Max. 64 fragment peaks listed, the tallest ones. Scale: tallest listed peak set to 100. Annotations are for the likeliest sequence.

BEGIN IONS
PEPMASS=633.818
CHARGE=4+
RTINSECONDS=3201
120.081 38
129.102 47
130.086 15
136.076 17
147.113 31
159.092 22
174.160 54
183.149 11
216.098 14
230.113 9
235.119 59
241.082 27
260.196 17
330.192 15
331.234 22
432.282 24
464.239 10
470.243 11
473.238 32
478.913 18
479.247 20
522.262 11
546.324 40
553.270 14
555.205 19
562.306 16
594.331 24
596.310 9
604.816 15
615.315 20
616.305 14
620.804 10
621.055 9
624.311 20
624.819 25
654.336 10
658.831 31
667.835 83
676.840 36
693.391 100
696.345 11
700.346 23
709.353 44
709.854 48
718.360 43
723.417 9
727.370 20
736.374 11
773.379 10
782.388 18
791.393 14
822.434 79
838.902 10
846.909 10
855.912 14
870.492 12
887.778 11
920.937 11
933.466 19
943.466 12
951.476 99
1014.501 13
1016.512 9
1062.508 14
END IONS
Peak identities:
147.113,y1 +K
260.196,y2 +I
331.234,y3 +A
432.282,y4 +T
546.324,y5 +N
693.391,y6 +F
822.434,y7 +E
951.476,y8 +E
235.119,b2 +HP
723.417,b6
870.492,b7 +F
604.816,b11^2+
676.840,b13^2+ +GS
727.370,b14^2+ +T
791.393,b15^2+ +Q
855.912,b16^2+ +E
129.102,y1-H2O
130.086,y1-NH3
933.466,y8-H2O
1062.508,y9-NH3
330.192,b3-H2O
667.835,b13-H2O^2+
718.360,b14-H2O^2+
782.388,b15-H2O^2+
846.909,b16-H2O^2+
216.098,internal-NT
230.113,internal-TQ
120.081,imm(F)
136.076,imm(Y)
Best match: HPLYLVFHGGSGSTQEEFNTAIK
Assignment confidence: near certain
Formula: C115H170N30O35; Theoretical neutral mass: 2531.2445 Da; Intensity explained: 59%; Cleavages seen: 14 of 22; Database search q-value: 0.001; Species: Candida albicans; Measured neutral mass: 2531.243 Da

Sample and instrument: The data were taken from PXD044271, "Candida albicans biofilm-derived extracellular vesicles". Sample origin: Candida albicans. Conditions of this sample: strain: SC5314; material: biofilm-derived extracellular vesicles; medium: RPMI 1640 with HEPES; time: 48 h biofilm growth. Cleaved with trypsin. Spectra from Q Exactive HF.